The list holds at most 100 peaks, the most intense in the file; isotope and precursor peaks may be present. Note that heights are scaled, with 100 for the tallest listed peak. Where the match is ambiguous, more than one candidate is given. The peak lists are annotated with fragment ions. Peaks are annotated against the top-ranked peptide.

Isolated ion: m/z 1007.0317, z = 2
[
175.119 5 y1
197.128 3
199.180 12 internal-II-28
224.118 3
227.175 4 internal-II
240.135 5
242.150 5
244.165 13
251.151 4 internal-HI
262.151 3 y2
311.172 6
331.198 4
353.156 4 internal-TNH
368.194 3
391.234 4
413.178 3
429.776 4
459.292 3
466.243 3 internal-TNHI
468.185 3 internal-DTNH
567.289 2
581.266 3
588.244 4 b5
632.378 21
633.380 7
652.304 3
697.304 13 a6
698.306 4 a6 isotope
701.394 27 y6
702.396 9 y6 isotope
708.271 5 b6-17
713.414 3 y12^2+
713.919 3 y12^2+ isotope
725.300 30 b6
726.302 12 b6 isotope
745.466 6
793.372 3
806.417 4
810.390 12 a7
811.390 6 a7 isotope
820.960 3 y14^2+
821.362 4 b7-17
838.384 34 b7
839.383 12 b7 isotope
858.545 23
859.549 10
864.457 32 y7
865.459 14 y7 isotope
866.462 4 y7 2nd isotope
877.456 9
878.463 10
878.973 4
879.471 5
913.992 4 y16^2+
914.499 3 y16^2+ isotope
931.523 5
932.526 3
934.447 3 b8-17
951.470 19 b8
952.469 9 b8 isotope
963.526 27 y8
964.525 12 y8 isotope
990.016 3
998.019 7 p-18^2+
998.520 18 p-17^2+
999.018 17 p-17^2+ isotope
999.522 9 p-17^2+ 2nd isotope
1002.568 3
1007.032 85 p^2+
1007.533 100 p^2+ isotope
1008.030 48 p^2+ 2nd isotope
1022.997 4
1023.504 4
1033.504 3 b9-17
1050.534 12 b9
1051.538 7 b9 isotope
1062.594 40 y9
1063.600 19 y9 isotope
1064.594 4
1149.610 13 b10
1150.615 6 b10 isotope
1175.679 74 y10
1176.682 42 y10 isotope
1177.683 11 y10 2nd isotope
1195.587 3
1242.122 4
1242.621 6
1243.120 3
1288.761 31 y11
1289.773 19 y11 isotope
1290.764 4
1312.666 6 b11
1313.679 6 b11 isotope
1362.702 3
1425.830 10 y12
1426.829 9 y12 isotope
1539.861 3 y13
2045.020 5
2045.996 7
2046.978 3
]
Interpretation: WADTNHIIVVYPQTISR
Assignment confidence: 99%
Next best: none
PTMs: none
Chemical formula: C92H141N25O26
Calculated monoisotopic mass: 2012.0480 Da
Matched intensity: 80%
Bond coverage: 12 of 16
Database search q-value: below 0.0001
Observed mass: 2012.049 Da

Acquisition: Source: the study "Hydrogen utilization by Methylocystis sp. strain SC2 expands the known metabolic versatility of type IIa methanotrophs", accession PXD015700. The sample originates from Methylocystis hydrogenophila. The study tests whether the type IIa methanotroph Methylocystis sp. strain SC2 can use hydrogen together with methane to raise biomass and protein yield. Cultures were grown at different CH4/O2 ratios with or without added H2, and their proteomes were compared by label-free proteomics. Conditions of this sample: strain: SC2; material: cells. The proteins underwent trypsin digestion. The data come from Q Exactive.